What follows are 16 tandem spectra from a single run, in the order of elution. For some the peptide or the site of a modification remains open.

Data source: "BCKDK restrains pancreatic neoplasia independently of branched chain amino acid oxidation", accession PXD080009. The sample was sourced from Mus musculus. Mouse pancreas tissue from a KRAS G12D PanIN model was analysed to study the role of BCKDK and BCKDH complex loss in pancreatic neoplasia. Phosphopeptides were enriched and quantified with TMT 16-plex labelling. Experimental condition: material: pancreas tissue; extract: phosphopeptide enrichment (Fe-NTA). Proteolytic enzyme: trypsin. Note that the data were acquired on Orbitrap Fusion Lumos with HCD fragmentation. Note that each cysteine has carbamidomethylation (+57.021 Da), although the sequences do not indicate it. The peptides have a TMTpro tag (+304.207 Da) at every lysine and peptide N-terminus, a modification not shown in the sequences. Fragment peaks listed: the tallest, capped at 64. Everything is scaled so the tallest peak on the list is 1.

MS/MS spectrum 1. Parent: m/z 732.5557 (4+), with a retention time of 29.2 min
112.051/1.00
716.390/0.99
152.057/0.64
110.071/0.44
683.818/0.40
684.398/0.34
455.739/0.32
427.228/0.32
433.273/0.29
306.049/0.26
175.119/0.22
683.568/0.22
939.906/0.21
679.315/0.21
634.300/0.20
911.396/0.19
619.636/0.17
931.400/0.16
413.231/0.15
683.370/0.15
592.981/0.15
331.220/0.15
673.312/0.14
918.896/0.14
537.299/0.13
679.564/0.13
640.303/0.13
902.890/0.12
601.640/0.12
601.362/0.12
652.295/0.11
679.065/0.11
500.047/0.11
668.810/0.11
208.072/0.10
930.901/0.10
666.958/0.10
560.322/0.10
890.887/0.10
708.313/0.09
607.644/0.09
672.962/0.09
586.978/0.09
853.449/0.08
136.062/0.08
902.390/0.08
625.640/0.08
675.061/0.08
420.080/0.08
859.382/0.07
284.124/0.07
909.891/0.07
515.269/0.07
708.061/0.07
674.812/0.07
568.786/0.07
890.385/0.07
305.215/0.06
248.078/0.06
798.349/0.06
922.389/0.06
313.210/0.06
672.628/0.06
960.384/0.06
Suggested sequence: GAPADHGPEGSGGERHS[Phospho]DTDS[Phospho]DRR [very low]; GAPADHGPEGSGGERHSDT[Phospho]DS[Phospho]DRR [very low]; GAPADHGPEGS[Phospho]GGERHSDTDS[Phospho]DRR [very low]
Ions assigned for the leading candidate: 110.071 immonium H, 175.119 y1, 284.124 internal PAD, 305.215 intact tag, 313.210 y2-H2O, 331.220 y2, 427.228 b6^2, 433.273 b2, 455.739 b7^2, 515.269 y4-H3PO4, 568.786 b9^2, 601.362 b4, 708.061 precursor-H3PO4^4, 708.313 precursor-H3PO4^4 isotope, 716.390 b5, 853.449 b6, 960.384 y17-H3PO4^2

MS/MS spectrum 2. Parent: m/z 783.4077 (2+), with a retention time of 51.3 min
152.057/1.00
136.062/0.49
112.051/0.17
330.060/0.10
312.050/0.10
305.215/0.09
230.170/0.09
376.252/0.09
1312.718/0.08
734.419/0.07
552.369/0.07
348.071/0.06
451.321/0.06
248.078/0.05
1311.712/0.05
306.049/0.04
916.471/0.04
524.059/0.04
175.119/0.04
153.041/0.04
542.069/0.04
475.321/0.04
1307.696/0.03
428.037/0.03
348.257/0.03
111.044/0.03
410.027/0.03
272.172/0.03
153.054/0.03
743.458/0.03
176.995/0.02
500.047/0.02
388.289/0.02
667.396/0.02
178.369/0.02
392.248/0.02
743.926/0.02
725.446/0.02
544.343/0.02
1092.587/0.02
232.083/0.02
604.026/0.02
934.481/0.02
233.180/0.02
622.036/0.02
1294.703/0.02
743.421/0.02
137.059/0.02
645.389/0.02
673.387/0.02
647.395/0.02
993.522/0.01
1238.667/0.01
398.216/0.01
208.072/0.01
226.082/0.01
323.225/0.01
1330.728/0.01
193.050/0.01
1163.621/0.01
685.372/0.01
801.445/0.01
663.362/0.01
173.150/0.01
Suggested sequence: AVS[Phospho]EQDTK [high]
Chemical formula: C51[13C]14H111N12[15N]4O25P
Share of listed intensity explained: 16%
Ions assigned: 305.215 intact tag, 348.257 a1, 376.252 b1, 451.321 y1, 475.321 b2, 544.343 b3-H3PO4, 552.369 y2, 667.396 y3, 673.387 b4-H3PO4, 734.419 precursor-H3PO4^2, 801.445 b5-H3PO4, 916.471 b6-H3PO4, 993.522 y6-H3PO4, 1092.587 y7-H3PO4

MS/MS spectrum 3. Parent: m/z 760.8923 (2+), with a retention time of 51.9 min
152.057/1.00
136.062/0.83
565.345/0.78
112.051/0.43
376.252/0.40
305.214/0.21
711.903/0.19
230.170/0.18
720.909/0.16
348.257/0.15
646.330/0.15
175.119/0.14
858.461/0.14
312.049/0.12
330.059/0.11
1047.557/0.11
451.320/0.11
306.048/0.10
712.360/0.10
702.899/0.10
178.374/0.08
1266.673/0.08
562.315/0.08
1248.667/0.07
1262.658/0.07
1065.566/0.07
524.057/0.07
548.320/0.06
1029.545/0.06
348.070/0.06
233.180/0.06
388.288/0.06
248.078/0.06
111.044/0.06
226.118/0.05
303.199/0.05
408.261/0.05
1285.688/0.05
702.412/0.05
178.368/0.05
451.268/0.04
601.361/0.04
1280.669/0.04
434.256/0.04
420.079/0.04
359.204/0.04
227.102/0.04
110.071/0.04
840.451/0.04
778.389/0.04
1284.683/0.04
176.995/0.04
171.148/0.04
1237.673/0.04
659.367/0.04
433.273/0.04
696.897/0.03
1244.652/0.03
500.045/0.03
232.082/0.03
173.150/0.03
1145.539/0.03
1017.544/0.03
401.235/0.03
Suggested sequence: APQTSS[Phospho]PPPVR [moderate]; APQTS[Phospho]SPPPVR [very low]
Ions assigned for the leading candidate: 175.119 y1, 305.214 intact tag, 348.257 a1, 376.252 b1, 451.268 y4-NH3, 548.320 y5-NH3, 565.345 y5, 601.361 b3, 702.412 b4, 711.903 precursor-H3PO4^2, 858.461 b6-H3PO4, 1047.557 y10-H3PO4, 1145.539 y10

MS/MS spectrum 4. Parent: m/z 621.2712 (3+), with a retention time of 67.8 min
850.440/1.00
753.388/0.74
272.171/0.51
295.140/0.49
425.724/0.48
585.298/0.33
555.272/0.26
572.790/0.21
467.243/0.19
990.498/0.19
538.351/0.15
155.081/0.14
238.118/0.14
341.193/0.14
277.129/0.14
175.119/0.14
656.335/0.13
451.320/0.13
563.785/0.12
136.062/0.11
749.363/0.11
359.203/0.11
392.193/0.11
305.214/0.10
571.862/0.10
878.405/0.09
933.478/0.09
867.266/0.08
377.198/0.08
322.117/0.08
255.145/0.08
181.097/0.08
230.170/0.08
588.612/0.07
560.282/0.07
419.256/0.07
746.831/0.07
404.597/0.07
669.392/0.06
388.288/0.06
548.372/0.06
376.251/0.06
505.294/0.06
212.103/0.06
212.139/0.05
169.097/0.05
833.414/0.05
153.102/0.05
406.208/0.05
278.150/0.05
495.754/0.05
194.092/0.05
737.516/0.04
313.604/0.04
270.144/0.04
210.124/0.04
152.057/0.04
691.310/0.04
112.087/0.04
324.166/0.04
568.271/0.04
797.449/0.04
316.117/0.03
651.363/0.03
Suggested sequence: NNGYYCY[Phospho]RDPR [moderate]; NNGYY[Phospho]CYRDPR [very low]
Ions assigned for the leading candidate: 112.087 immonium R-NH3, 175.119 y1, 255.145 y2-NH3, 272.171 y2, 305.214 intact tag, 419.256 b1, 588.612 precursor-H3PO4^3, 753.388 b4

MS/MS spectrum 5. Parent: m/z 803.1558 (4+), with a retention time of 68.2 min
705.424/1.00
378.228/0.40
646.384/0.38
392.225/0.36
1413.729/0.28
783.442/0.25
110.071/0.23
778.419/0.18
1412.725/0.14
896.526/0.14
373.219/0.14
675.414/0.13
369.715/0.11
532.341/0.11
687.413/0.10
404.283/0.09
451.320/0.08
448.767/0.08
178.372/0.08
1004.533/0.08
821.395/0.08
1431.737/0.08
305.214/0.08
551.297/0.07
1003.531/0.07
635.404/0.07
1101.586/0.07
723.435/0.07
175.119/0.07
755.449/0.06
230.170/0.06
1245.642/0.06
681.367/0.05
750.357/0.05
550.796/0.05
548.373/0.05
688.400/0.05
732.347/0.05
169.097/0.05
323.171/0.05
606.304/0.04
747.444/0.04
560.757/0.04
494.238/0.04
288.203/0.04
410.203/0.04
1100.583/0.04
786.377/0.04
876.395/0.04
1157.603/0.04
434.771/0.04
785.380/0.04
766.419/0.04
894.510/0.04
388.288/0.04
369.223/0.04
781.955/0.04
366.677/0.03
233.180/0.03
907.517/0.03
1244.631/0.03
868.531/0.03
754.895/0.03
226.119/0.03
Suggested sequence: EGDGSATTDAAPATS[Phospho]PKAEEPSK [moderate]; EGDGSAT[Phospho]TDAAPATSPKAEEPSK [very low]; EGDGSATT[Phospho]DAAPATSPKAEEPSK [very low]
Ions assigned for the leading candidate: 305.214 intact tag, 451.320 y1, 606.304 b3, 635.404 y3, 732.347 b5-H2O, 747.444 y8^2, 750.357 b5, 781.955 y9-H3PO4^2, 821.395 b6

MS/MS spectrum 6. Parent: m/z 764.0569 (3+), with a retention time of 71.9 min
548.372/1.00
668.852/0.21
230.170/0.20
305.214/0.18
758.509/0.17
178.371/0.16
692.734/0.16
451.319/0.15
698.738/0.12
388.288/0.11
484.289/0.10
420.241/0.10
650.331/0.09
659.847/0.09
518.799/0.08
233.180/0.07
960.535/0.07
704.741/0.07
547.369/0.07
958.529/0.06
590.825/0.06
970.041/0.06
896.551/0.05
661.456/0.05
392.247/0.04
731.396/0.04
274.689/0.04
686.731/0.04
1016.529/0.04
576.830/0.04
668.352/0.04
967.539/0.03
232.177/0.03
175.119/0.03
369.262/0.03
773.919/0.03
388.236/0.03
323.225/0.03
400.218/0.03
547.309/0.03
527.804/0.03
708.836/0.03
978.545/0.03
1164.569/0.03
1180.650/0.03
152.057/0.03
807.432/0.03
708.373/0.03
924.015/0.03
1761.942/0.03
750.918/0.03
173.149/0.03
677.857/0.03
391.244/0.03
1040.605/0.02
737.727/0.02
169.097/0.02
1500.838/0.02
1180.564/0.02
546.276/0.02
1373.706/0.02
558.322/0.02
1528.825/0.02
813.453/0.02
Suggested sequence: DKDS[Phospho]GSSS[Phospho]PLPK [moderate]; DKDS[Phospho]GSS[Phospho]SPLPK [very low]
Ions assigned for the leading candidate: 274.689 y2^2, 305.214 intact tag, 392.247 a1, 420.241 b1, 451.319 y1, 484.289 b3^2, 518.799 b4-H3PO4^2, 547.309 b5-H3PO4^2, 548.372 y2, 590.825 b6-H3PO4^2, 661.456 y3, 731.396 precursor-H3PO4^3, 758.509 y4, 1180.650 b6-H3PO4

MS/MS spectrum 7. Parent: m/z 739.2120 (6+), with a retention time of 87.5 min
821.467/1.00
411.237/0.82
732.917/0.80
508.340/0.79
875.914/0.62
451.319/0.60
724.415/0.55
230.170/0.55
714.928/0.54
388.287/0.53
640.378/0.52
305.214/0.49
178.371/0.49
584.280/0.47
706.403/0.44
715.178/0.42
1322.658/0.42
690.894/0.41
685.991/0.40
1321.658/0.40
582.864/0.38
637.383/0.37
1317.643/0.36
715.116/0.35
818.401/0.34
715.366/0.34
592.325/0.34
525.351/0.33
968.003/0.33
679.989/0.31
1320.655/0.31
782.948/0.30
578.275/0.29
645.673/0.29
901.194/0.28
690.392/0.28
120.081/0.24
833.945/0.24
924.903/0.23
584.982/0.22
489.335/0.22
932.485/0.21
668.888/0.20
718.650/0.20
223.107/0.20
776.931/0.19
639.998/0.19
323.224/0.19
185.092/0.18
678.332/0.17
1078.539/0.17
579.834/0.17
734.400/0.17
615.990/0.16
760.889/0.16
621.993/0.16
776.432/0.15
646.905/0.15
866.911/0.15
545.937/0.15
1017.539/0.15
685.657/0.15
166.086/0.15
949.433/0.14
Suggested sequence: AIQKDDGQSDS[Phospho]QAVDGDGKTEASEALPSEGK [high]
Chemical formula: C158[13C]28H306N41[15N]8O71P
Share of listed intensity explained: 41%
Ions assigned: 305.214 intact tag, 411.237 y5^2, 451.319 y1, 489.335 b2, 508.340 y2, 525.351 b4^2, 582.864 b5^2, 637.383 y3, 640.378 b6^2, 668.888 b7^2, 706.403 y4-H2O, 724.415 y4, 732.917 b8^2, 776.432 b9^2, 776.931 b9^2 isotope, 821.467 y5, 833.945 b10^2, 932.485 b12-H3PO4^2, 968.003 b13-H3PO4^2, 1017.539 b14-H3PO4^2

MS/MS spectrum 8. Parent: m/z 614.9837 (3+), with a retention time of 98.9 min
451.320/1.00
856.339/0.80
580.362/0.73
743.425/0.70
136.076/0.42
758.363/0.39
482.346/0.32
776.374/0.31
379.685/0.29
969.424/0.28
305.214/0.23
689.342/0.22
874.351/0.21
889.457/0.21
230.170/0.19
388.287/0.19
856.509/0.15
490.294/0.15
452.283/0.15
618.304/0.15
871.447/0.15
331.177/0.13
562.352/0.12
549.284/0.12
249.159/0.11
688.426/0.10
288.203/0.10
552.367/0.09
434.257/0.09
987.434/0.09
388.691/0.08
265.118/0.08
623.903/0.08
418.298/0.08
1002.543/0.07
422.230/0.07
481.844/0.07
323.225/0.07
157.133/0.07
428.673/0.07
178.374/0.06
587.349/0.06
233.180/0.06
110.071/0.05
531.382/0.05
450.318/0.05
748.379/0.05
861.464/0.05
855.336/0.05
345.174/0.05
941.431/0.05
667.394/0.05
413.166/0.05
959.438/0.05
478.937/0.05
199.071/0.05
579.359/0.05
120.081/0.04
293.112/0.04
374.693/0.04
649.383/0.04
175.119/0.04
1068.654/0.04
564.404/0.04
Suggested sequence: EDS[Phospho]ASLLYEK [very high]
Chemical formula: C66[13C]14H130N13[15N]4O29P
Share of listed intensity explained: 60%
Ions assigned: 136.076 immonium Y, 265.118 internal YE-CO, 293.112 internal YE, 305.214 intact tag, 434.257 b1, 451.320 y1, 549.284 b2, 562.352 y2-H2O, 580.362 y2, 618.304 b3-H3PO4, 689.342 b4-H3PO4, 743.425 y3, 776.374 b5-H3PO4, 856.339 b5-H2O, 856.509 y4, 874.351 b5, 889.457 b6-H3PO4, 959.438 a6, 969.424 b6-H2O, 987.434 b6, 1002.543 b7-H3PO4

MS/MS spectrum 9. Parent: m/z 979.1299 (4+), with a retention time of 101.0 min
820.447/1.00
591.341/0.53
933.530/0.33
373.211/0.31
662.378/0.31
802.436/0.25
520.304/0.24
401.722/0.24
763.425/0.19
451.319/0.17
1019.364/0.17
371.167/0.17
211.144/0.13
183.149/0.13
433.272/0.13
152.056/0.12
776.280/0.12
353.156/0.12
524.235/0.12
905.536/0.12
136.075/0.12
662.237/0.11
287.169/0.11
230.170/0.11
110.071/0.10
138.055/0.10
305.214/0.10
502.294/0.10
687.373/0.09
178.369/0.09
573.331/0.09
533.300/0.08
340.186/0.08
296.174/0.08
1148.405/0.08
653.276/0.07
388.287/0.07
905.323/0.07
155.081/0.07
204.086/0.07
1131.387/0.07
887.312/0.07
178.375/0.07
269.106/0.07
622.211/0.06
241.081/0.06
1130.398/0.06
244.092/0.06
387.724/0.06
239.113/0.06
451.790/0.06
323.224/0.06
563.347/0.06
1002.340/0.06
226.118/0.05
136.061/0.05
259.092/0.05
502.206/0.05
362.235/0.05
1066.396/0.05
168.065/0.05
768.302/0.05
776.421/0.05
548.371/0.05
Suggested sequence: GASAATGIPLES[Phospho]DEDS[Phospho]NDNDNDLENENCMHTN [high]
Chemical formula: C141[13C]7H232N42[15N]2O72P2S2
Share of listed intensity explained: 66%
Ions assigned: 110.071 immonium H, 183.149 internal IP-CO, 211.144 internal IP, 239.113 internal HT, 244.092 internal EN, 269.106 internal MH, 305.214 intact tag, 340.186 internal PLE, 353.156 y3-H2O, 362.235 b1, 371.167 y3, 433.272 b2, 502.206 y4, 502.294 b3-H2O, 520.304 b3, 563.347 a4, 573.331 b4-H2O, 591.341 b4, 622.211 internal PLES[Phospho]D, 662.237 y5, 662.378 b5, 763.425 b6, 776.280 y6, 802.436 b7-H2O, 820.447 b7, 887.312 y7-H2O, 905.323 y7, 905.536 a8, 933.530 b8, 1002.340 y8-NH3, 1019.364 y8, 1130.398 y9-H2O, 1131.387 y9-NH3, 1148.405 y9

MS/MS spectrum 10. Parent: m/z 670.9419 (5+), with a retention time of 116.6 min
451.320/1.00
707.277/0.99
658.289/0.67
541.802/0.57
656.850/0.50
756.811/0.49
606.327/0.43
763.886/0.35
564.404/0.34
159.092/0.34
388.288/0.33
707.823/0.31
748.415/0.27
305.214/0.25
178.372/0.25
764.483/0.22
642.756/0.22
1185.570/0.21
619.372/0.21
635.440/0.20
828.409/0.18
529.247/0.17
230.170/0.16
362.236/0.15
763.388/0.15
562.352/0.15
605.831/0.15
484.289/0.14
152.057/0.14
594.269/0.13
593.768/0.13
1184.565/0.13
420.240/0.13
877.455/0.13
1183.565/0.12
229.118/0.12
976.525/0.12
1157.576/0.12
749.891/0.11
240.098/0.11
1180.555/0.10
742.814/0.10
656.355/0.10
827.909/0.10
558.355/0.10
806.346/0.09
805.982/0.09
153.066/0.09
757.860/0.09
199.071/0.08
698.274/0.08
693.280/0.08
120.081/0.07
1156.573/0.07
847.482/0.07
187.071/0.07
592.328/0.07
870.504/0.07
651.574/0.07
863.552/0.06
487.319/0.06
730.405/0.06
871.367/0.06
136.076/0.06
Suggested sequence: DHS[Phospho]SQSEEEVVEGEKEVEALK [low]; DHSS[Phospho]QSEEEVVEGEKEVEALK [very low]; DHSSQS[Phospho]EEEVVEGEKEVEALK [very low]
Ions assigned for the leading candidate: 187.071 internal EG, 229.118 internal EV, 305.214 intact tag, 420.240 b1, 451.320 y1, 529.247 b7-H3PO4^2, 562.352 internal EK, 564.404 y2, 593.768 b8-H3PO4^2, 594.269 b8-H3PO4^2 isotope, 619.372 internal GEK, 635.440 y3, 642.756 b8^2, 658.289 b9-H3PO4^2, 698.274 b9-H2O^2, 707.277 b9^2, 707.823 b10-H3PO4^2, 748.415 internal EGEK, 756.811 b10^2, 764.483 y4, 805.982 y9^2, 806.346 b11^2, 863.552 y5, 870.504 y10^2

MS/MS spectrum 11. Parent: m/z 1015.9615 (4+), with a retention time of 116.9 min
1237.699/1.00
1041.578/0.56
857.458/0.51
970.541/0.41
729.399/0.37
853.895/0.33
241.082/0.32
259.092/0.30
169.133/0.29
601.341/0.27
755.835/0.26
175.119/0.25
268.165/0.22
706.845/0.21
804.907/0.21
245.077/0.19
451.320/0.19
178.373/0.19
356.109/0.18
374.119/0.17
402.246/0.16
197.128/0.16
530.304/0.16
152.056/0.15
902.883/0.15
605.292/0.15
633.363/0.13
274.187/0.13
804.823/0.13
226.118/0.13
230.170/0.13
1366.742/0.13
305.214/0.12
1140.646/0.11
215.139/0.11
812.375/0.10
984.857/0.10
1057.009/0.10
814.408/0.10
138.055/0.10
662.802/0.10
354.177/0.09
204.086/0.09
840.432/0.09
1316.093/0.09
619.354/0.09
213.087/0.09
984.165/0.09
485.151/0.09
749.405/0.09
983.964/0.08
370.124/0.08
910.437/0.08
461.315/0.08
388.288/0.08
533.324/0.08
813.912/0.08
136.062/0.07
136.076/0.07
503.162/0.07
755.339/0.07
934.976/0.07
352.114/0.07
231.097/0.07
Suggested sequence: RGNNS[Phospho]AVGS[Phospho]NADLTIEEDEEEEPVALQQAQQVR [high]
Chemical formula: C154[13C]7H265N47[15N]2O69P2
Share of listed intensity explained: 63%
Ions assigned: 169.133 internal PV-CO, 175.119 y1, 197.128 internal PV, 215.139 internal LT, 231.097 internal EE-CO, 241.082 internal EE-H2O, 245.077 internal ED, 259.092 internal EE, 268.165 internal PVA, 274.187 y2, 305.214 intact tag, 356.109 internal EED-H2O, 374.119 internal EED, 402.246 y3, 461.315 b1, 503.162 internal EEDE, 530.304 y4, 601.341 y5, 605.292 b9-H3PO4^2, 619.354 y11^2, 729.399 y6, 755.339 b12-H3PO4^2, 840.432 y7-NH3, 857.458 y7, 902.883 b14-NH3^2, 970.541 y8, 1041.578 y9, 1140.646 y10, 1237.699 y11, 1366.742 y12

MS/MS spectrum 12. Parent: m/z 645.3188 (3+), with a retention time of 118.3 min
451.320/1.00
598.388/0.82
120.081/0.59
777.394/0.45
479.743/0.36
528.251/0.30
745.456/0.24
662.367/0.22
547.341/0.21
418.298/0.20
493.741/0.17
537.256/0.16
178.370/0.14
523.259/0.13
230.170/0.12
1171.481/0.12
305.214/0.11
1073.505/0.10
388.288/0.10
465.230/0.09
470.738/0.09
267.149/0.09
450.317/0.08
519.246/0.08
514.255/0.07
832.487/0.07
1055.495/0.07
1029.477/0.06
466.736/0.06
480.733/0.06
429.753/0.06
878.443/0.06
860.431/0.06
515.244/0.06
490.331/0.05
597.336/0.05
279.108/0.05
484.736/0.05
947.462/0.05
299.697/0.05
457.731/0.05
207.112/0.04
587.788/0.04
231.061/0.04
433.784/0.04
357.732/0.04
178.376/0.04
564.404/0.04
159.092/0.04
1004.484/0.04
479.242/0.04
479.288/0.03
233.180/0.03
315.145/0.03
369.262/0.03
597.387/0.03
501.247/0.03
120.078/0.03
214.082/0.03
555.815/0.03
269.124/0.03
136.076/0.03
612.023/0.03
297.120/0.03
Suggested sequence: LEDDTS[Phospho]GSFFK [high]
Chemical formula: C71[13C]14H131N14[15N]4O30P
Share of listed intensity explained: 56%
Ions assigned: 120.081 immonium F, 231.061 internal DD, 299.697 y2^2, 305.214 intact tag, 418.298 b1, 451.320 y1, 547.341 b2, 598.388 y2, 662.367 b3, 745.456 y3, 777.394 b4, 832.487 y4, 860.431 b5-H2O, 878.443 b5, 947.462 b6-H3PO4, 1004.484 b7-H3PO4, 1171.481 b8-H2O

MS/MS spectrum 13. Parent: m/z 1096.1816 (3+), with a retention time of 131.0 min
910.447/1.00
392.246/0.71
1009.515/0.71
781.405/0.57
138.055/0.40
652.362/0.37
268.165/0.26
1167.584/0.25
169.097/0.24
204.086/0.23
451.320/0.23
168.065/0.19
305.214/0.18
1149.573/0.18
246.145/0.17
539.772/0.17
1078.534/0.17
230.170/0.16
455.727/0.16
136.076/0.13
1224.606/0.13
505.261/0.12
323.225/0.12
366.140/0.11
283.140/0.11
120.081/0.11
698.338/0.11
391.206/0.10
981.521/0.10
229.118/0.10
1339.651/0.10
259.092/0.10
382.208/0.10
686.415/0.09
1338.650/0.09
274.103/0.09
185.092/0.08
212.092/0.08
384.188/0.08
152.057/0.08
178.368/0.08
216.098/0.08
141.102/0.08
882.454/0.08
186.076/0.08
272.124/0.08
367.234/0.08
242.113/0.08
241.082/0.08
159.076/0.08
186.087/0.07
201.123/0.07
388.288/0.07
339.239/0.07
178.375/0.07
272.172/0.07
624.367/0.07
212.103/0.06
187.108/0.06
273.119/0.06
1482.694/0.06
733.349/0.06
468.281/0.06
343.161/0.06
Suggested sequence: SPYEEVSAGNGSSS[Phospho]LSYTNPAVVTTSANL [very low]; SPYEEVSAGNGSSSLS[Phospho]YTNPAVVTTSANL [very low]; SPYEEVSAGNGSS[Phospho]SLSYTNPAVVTTSANL [very low]; SPYEEVSAGNGSSSLSYT[Phospho]NPAVVTTSANL [very low]
Ions assigned for the leading candidate: 136.076 immonium Y, 141.102 internal PA-CO, 159.076 internal SA, 169.097 internal PA, 186.087 internal AN, 187.108 internal VS, 201.123 internal LS, 212.103 internal NP, 216.098 internal TN, 229.118 y2-NH3, 241.082 internal EE-H2O, 246.145 y2, 259.092 internal EE, 268.165 internal PAV, 273.119 internal SAN, 283.140 internal NPA, 305.214 intact tag, 367.234 internal PAVV, 382.208 internal NPAV, 384.188 internal TNPA, 392.246 b1, 468.281 internal PAVVT, 505.261 y5, 624.367 a3, 652.362 b3, 781.405 b4, 882.454 a5, 910.447 b5, 981.521 a6, 1009.515 b6, 1078.534 b7-H2O, 1149.573 b8-H2O, 1167.584 b8, 1224.606 b9, 1338.650 b10, 1339.651 b10 isotope, 1482.694 b12

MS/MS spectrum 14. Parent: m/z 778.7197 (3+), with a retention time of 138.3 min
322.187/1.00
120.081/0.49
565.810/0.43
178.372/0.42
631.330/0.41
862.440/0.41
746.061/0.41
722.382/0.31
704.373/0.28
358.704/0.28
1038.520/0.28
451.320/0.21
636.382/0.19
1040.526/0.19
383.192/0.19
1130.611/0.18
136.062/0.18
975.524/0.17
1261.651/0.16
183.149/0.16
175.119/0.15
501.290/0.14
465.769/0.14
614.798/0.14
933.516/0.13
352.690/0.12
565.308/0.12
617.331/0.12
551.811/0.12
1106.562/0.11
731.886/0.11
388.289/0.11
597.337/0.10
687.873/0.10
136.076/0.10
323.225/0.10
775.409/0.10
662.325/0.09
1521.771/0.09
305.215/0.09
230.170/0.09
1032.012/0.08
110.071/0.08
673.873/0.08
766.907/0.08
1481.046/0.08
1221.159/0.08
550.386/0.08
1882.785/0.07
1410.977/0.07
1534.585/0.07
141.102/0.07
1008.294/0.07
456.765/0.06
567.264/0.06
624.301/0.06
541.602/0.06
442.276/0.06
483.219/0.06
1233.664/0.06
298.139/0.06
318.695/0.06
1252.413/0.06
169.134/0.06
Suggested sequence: S[Phospho]RADLTAEMISAPLGDFR [high]; SRADLT[Phospho]AEMISAPLGDFR [very low]
Chemical formula: C91[13C]7H162N25[15N]2O34PS
Share of listed intensity explained: 54%
Ions assigned for the leading candidate: 120.081 immonium F, 175.119 y1, 305.215 intact tag, 322.187 y2, 352.690 y6^2, 358.704 b4-H3PO4^2, 383.192 internal PLGD, 465.769 b6-H3PO4^2, 501.290 b7-H3PO4^2, 565.810 b8-H3PO4^2, 614.798 b8^2, 631.330 b9-H3PO4^2, 687.873 b10-H3PO4^2, 704.373 y6, 746.061 precursor-H3PO4^3, 766.907 b12-H3PO4^2, 775.409 y7, 862.440 y8, 975.524 y9, 1106.562 y10, 1130.611 b8-H3PO4, 1261.651 b9-H3PO4

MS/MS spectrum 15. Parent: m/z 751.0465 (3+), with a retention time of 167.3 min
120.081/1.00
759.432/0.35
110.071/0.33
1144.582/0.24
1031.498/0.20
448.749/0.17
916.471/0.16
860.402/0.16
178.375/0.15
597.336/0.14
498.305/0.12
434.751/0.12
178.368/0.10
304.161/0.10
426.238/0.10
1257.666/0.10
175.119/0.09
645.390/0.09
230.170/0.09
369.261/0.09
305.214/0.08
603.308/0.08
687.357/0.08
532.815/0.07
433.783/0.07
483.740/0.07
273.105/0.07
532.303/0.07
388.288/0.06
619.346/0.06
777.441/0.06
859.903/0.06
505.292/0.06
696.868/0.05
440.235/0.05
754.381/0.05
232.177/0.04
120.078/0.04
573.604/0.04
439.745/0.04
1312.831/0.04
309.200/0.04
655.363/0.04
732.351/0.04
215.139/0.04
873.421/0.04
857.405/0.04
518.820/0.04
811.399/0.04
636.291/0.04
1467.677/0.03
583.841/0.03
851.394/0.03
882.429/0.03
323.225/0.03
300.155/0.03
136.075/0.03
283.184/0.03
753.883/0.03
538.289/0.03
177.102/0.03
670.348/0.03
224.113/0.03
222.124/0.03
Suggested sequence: S[Phospho]ASINHLLDALEAVEER [low]; SAS[Phospho]INHLLDALEAVEER [low]
Ions assigned for the leading candidate: 110.071 immonium H, 175.119 y1, 300.155 internal LDA, 304.161 y2, 305.214 intact tag, 448.749 b6-H3PO4^2, 505.292 b7-H3PO4^2, 532.303 b3-H3PO4, 603.308 y5, 619.346 b9-H3PO4^2, 645.390 b4-H3PO4, 732.351 y6, 759.432 b5-H3PO4, 857.405 b5, 916.471 y8, 1031.498 y9, 1144.582 y10, 1257.666 y11

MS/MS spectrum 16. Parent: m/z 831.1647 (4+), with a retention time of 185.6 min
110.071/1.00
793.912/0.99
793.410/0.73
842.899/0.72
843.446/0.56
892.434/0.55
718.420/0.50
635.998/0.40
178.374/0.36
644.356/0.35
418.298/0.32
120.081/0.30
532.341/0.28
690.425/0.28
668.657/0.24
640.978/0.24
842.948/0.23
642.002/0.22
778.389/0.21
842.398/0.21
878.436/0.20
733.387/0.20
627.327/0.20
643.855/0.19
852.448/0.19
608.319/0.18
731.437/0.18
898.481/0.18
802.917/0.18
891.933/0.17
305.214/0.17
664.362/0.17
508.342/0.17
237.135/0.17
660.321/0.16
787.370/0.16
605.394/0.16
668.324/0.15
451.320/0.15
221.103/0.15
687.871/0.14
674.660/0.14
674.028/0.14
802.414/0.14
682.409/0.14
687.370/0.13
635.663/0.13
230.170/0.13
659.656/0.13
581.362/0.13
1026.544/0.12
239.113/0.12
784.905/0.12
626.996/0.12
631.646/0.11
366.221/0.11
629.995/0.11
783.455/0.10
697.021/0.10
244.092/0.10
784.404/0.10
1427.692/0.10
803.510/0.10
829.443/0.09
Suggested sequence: LYTTDQSTFDILQDLEFSAGS[Phospho]PGK [high]
Chemical formula: C133[13C]14H228N29[15N]4O51P
Share of listed intensity explained: 15%
Ions assigned: 120.081 immonium F, 305.214 intact tag, 366.221 y5-H3PO4^2, 418.298 b1, 451.320 y1, 508.342 y2, 581.362 b2, 605.394 y3, 682.409 b3, 731.437 y5-H3PO4, 783.455 b4, 898.481 b5, 1026.544 b6